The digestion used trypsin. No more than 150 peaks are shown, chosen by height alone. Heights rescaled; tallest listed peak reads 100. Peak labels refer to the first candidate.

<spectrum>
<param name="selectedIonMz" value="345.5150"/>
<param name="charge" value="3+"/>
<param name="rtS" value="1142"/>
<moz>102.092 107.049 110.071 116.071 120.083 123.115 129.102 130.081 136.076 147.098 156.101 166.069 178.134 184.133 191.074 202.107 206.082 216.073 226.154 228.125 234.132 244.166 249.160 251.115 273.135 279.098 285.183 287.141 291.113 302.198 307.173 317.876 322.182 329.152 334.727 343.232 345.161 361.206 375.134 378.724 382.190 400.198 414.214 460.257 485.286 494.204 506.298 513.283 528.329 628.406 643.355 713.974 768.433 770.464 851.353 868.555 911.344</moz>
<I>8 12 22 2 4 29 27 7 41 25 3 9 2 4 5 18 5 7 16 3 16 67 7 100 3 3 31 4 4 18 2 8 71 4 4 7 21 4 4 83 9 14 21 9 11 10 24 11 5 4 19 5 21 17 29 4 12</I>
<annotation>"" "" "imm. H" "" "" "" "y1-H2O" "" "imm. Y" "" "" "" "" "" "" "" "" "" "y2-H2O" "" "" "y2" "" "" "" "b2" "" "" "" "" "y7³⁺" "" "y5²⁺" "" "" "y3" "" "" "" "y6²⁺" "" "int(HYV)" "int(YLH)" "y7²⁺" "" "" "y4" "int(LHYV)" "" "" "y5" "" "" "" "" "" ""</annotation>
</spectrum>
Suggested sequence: DYLHYVPK
Estimated confidence: confident, 99%
Mods: none | Intensity explained: 47% | Bonds covered: 6 of 7 | Neutral mass: 1033.523 Da